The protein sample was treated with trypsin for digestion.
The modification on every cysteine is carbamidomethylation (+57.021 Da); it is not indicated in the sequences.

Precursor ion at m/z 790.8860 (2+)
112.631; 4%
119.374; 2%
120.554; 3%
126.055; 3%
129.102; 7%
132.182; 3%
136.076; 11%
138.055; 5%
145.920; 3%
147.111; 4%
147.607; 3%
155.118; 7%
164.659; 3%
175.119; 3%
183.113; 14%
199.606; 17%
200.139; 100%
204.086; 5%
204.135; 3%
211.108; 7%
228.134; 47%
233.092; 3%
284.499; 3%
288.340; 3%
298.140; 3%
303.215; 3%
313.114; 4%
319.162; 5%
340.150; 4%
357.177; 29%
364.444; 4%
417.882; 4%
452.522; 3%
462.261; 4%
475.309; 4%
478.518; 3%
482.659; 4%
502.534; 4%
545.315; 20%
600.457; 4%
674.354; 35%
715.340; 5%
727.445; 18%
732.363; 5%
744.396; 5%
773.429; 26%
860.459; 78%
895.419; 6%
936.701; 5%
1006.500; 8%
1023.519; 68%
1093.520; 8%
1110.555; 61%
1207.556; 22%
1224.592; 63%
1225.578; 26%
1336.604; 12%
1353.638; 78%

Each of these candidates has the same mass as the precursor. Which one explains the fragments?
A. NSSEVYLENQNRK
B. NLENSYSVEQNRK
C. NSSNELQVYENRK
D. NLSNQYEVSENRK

B, which is NLENSYSVEQNRK. Matched b and y ions stand at 3 for A, 12 for B, 2 for C and 4 for D.

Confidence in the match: 0.99
Fragment annotation: 129.102 y1-18, 136.076 Y immonium, 147.111 y1, 200.139 a2, 211.108 b2-17, 228.134 b2, 303.215 y2, 340.150 b3-17, 357.177 b3, 545.315 y4, 674.354 y5, 773.429 y6, 860.459 y7, 1006.500 y8-17, 1023.519 y8, 1093.520 y9-17, 1110.555 y9, 1207.556 y10-17, 1224.592 y10, 1336.604 y11-17, 1353.638 y11